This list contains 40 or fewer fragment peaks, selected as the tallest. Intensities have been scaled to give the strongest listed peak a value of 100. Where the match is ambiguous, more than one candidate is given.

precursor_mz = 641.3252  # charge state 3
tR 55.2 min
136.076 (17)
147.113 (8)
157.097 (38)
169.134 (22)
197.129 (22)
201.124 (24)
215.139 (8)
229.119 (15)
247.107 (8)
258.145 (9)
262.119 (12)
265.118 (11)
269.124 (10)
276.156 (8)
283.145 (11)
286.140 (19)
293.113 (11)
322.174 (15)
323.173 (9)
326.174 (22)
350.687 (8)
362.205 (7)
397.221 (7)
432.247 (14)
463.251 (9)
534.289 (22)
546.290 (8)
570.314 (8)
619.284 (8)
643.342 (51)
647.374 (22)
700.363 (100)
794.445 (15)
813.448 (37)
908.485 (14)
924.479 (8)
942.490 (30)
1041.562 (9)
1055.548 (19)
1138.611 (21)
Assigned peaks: 147.113 = y1 +K, 276.156 = y2 +E, 432.247 = y4 +GV, 546.290 = y5 +N, 643.342 = y6 +P, 322.174 = y6²⁺, 700.363 = y7 +G, 350.687 = y7²⁺, 813.448 = y8 +L, 942.490 = y9 +E, 1041.562 = y10 +V, 1138.611 = y11 +P, 157.097 = b2 +GV, 286.140 = b3 +E, 924.479 = y9-H2O, 258.145 = a3, 169.134 = internal PV-CO, 197.129 = internal PV, 201.124 = internal VE-CO, 229.119 = internal VE, 265.118 = internal EY-CO, 269.124 = internal GPN, 293.113 = internal EY, 326.174 = internal PVE, 136.076 = immonium Y
ID: GVEYFSTPVELGPNGVEK
Est. probability: 99%
Next best: none in contention
Mods: none
Elemental formula: C87H132N20O29
Error: +3.6 ppm
Stretches of unproven order: G1-V2, Y4-T7, G15-V16

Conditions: Proteins were subjected to digestion with trypsin. Tandem mass spectra were obtained by HCD.